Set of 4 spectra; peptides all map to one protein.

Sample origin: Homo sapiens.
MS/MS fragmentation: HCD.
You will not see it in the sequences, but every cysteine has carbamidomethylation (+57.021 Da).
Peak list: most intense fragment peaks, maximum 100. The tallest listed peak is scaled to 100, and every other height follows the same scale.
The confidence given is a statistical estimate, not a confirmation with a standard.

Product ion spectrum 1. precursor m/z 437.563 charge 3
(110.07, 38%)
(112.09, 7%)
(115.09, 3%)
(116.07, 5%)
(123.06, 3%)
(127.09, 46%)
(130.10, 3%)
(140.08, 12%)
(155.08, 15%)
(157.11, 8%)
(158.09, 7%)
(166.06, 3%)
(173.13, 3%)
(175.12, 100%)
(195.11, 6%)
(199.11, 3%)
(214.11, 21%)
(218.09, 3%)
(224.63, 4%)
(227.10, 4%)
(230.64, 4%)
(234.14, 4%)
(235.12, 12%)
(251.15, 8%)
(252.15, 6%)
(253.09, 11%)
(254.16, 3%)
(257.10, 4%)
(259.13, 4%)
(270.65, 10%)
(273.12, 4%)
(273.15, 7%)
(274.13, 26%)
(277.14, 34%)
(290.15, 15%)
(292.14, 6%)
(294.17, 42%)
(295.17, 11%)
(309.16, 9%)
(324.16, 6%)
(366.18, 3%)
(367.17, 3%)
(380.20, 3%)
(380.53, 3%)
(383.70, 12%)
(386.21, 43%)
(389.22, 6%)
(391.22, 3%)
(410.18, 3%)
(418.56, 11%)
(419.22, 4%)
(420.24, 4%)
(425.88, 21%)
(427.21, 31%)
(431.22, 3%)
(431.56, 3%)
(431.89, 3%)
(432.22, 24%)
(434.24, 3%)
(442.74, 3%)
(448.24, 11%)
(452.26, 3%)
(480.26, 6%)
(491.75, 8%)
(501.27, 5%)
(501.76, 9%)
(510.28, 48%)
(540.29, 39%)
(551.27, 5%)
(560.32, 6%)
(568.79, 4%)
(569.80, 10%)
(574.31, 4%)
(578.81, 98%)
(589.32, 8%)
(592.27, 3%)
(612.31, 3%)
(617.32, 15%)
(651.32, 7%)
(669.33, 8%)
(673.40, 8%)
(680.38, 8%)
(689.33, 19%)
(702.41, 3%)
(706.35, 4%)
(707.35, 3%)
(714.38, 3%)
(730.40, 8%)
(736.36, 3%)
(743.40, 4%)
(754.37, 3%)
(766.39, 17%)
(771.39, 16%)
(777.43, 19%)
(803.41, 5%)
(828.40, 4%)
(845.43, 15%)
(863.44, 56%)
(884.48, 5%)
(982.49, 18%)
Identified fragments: 175.12 [y1], 290.15 [y2], 427.21 [y3], 214.11 [y3²⁺], 540.29 [y4], 270.65 [y4²⁺], 669.33 [y5], 766.39 [y6], 383.70 [y6²⁺], 863.44 [y7], 432.22 [y7²⁺], 510.28 [y8²⁺], 578.81 [y9²⁺], 386.21 [y9³⁺], 418.56 [y10³⁺], 155.08 [b2], 292.14 [b3], 448.24 [b4], 224.63 [b4²⁺], 273.15 [b5²⁺], 771.39 [b7], 884.48 [b8], 442.74 [b8²⁺], 568.79 [b10²⁺], 157.11 [y1-H2O], 158.09 [y1-NH3], 273.12 [y2-NH3], 410.18 [y3-NH3], 651.32 [y5-H2O], 845.43 [y7-H2O], 501.27 [y8-H2O²⁺], 501.76 [y8-NH3²⁺], 569.80 [y9-H2O²⁺], 274.13 [b3-H2O], 431.22 [b4-NH3], 754.37 [b7-NH3], 127.09 [a2], 743.40 [a7], 431.56 [p-H2O³⁺], 431.89 [p-NH3³⁺], 195.11 [internal-PP], 199.11 [internal-PE-CO], 227.10 [internal-PE], 235.12 [internal-PH], 251.15 [internal-LH], 253.09 [internal-HD], 254.16 [internal-RP], 294.17 [internal-HR], 324.16 [internal-PPE], 366.18 [internal-LHD], 380.20 [internal-ELH], 391.22 [internal-PHR], 480.26 [internal-RPPE], 689.33 [internal-PPELHD], 110.07 [immonium H], 112.09 [immonium R-NH3]
Peptide call: GPHRPPELHDR 99%

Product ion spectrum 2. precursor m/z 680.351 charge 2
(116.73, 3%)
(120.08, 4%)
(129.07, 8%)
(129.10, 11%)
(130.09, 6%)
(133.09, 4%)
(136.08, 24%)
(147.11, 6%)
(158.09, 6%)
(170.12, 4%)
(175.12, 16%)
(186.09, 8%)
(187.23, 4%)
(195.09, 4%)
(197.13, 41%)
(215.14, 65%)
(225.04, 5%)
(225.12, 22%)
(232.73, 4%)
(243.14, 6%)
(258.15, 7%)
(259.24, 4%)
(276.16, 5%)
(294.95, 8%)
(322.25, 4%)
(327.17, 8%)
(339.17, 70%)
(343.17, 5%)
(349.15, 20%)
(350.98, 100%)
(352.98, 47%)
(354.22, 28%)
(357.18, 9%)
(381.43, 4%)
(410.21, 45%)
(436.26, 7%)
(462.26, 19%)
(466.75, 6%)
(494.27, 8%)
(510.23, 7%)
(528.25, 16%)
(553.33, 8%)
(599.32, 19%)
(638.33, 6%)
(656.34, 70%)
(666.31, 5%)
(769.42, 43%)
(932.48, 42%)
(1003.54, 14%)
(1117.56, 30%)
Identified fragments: 147.11 [y1], 276.16 [y2], 462.26 [y4], 599.32 [y5], 656.34 [y6], 769.42 [y7], 932.48 [y8], 466.75 [y8²⁺], 1003.54 [y9], 1117.56 [y10], 243.14 [b2], 357.18 [b3], 129.10 [y1-H2O], 130.09 [y1-NH3], 258.15 [y2-H2O], 638.33 [y6-H2O], 225.12 [b2-H2O], 339.17 [b3-H2O], 410.21 [b4-H2O], 215.14 [a2], 158.09 [internal-NA-CO], 186.09 [internal-NA], 195.09 [internal-GH], 349.15 [internal-NAY], 136.08 [immonium Y]
Peptide call: EINAYIGHSVEK 99%

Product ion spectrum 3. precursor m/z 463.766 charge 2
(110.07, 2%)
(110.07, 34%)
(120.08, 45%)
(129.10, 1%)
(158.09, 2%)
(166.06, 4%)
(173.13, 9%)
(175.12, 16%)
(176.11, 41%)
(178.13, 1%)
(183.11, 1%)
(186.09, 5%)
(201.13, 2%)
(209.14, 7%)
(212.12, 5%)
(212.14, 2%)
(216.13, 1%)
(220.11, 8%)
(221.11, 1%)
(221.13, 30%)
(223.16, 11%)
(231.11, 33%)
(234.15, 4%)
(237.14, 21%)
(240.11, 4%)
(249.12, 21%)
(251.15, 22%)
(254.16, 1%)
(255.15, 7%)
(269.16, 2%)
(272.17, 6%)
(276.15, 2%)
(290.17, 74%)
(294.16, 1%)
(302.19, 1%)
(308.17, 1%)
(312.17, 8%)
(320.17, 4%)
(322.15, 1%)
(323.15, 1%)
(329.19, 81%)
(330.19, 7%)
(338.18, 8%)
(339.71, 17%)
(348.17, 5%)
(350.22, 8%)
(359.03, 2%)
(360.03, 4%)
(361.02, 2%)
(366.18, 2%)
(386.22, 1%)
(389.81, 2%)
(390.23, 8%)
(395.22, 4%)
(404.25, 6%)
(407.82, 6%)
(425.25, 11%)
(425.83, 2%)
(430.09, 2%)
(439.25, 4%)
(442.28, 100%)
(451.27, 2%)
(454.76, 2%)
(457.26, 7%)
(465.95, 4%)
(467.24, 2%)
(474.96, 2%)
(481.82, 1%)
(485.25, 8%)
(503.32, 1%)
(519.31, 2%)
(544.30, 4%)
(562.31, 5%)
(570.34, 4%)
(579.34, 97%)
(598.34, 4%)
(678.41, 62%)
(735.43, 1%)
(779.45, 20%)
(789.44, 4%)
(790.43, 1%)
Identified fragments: 175.12 [y1], 272.17 [y2], 329.19 [y3], 442.28 [y4], 579.34 [y5], 290.17 [y5²⁺], 678.41 [y6], 339.71 [y6²⁺], 779.45 [y7], 390.23 [y7²⁺], 249.12 [b2], 485.25 [b4], 598.34 [b5], 158.09 [y1-NH3], 254.16 [y2-H2O], 255.15 [y2-NH3], 312.17 [y3-NH3], 425.25 [y4-NH3], 562.31 [y5-NH3], 231.11 [b2-H2O], 467.24 [b4-H2O], 221.13 [a2], 457.26 [a4], 570.34 [a5], 454.76 [p-H2O²⁺], 173.13 [internal-TV-CO], 183.11 [internal-TV-H2O], 201.13 [internal-TV], 209.14 [internal-VH-CO], 223.16 [internal-HL-CO], 237.14 [internal-VH], 251.15 [internal-HL], 308.17 [internal-HLG], 320.17 [internal-TVH-H2O], 338.18 [internal-TVH], 350.22 [internal-VHL], 451.27 [internal-TVHL], 110.07 [immonium H], 120.08 [immonium F]
Peptide call: FTVHLGPR 99%

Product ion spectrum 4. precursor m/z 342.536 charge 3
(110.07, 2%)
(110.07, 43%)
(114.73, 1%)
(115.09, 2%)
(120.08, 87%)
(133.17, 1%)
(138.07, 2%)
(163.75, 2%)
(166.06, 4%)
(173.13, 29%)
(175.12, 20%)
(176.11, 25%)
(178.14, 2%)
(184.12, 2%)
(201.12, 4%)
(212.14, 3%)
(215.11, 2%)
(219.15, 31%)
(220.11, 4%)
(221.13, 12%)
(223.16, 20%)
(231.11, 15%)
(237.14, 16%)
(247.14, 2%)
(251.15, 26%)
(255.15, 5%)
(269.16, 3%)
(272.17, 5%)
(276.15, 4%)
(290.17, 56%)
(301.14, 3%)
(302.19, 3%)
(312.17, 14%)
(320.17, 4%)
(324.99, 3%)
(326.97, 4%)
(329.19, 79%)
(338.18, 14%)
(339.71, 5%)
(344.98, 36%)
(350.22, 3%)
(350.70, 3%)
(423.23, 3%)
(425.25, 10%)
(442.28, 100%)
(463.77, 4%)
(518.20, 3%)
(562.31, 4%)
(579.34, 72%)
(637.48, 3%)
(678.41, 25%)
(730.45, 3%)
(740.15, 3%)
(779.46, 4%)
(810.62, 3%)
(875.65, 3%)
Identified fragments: 175.12 [y1], 272.17 [y2], 329.19 [y3], 442.28 [y4], 579.34 [y5], 290.17 [y5²⁺], 678.41 [y6], 339.71 [y6²⁺], 779.46 [y7], 463.77 [y8²⁺], 247.14 [b2], 255.15 [y2-NH3], 312.17 [y3-NH3], 425.25 [y4-NH3], 562.31 [y5-NH3], 219.15 [a2], 173.13 [internal-TV-CO], 201.12 [internal-TV], 223.16 [internal-HL-CO], 237.14 [internal-VH], 251.15 [internal-HL], 320.17 [internal-TVH-H2O], 338.18 [internal-TVH], 350.22 [internal-VHL], 110.07 [immonium H], 120.08 [immonium F]
Peptide call: VFTVHLGPR 99%

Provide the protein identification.
Cytochrome P450 2B6 (CYP2B6, P20813).

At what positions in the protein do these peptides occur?
VFTVHLGPR (65-73), FTVHLGPR (66-73), EINAYIGHSVEK (240-251), GPHRPPELHDR (333-343).

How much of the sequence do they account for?
7% of the protein: 32 of 491 residues.